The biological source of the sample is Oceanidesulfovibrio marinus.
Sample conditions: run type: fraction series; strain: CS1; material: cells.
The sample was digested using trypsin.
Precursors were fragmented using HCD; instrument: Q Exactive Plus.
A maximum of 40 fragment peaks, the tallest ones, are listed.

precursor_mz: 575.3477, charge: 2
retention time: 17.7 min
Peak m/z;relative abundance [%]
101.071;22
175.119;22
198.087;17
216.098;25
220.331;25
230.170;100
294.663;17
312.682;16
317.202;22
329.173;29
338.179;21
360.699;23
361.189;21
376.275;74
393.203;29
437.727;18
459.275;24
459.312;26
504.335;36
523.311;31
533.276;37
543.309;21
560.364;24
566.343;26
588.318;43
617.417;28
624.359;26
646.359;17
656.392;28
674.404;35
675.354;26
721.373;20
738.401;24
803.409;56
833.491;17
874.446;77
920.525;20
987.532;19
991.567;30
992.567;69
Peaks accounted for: 230.17 (cleaved tag); 317.20 (b1); 376.28 (y1); 504.34 (y3); 533.28 (b3); 566.34 (parent-H2O²⁺); 617.42 (y4); 646.36 (b4); 833.49 (y6)
Ranking:
1. (tmt)-SSELGAK(tmt), firm, 98%
Modifications: a TMT 6/10/11-plex tag on the N-terminus and a TMT 6/10/11-plex tag on K7 | Calculated mass: 1148.6807 Da | Matched intensity: 29% | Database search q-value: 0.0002 | Taxon: Oceanidesulfovibrio marinus | Order not fixed by the main ion series: S2-E3, G5-A6
Likely co-fragmented peptide: (tmt)-TQESQALNTM(ox)K(tmt) (3+), giving 459.28 (b2); 523.31 (y2); 588.32 (b3); 624.36 (y3); 675.35 (b4); 738.40 (y4); 803.41 (b5); 874.45 (b6); 987.53 (b7)